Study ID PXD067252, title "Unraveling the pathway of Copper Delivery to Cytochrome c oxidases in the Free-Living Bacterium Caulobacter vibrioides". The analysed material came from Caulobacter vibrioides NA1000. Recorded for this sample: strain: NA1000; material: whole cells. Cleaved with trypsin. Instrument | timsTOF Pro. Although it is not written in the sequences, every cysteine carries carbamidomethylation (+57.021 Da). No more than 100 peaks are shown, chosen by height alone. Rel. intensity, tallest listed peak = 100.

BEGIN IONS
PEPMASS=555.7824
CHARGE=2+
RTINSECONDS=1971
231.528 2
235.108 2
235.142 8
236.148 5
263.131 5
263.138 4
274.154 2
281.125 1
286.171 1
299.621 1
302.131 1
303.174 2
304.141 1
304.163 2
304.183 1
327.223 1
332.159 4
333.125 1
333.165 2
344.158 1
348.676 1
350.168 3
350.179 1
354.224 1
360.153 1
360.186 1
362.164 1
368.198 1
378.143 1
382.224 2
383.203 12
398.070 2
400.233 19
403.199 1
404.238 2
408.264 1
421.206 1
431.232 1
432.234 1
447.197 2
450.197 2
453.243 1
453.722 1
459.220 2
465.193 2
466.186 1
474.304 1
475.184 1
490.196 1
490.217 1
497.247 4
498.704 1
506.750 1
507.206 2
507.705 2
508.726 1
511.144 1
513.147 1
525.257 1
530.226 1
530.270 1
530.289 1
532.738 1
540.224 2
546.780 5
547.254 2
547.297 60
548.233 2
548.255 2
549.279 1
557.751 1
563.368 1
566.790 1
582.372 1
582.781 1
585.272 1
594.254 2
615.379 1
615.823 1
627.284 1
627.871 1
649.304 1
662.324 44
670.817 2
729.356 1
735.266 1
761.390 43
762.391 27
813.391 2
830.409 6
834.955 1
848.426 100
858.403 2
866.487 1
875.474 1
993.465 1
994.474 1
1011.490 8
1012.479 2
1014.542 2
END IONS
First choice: VYSVDFPGAR
Match probability: 99%
PTMs: none | Monoisotopic mass: 1109.5506 Da | Precursor mass error: -0.3 ppm | Source protein: Uncharacterized protein (CCNA_01801, A0A0H3CAC3) | Organism: Caulobacter vibrioides | Order not shown by the fragments: G8-R10
What each peak is: 848.426 = y8; 547.297 = y5; 662.324 = y6; 761.390 = y7; 762.391 = y7 isotope; 400.233 = y4; 383.203 = y4-NH3; 235.142 = a2; 1011.490 = y9; 830.409 = y8-H2O; 546.780 = p-H2O++; 263.138 = b2; 332.159 = b3-H2O; 497.247 = y9-H2O++; 350.168 = b3; 303.174 = y3; 274.154 = y5++; 459.220 = int. VDFP; 431.232 = b4-H2O; 360.153 = int. DFP; 993.465 = y9-H2O; 530.270 = y5-NH3; 302.131 = int. SVD; 994.474 = y9-H2O isotope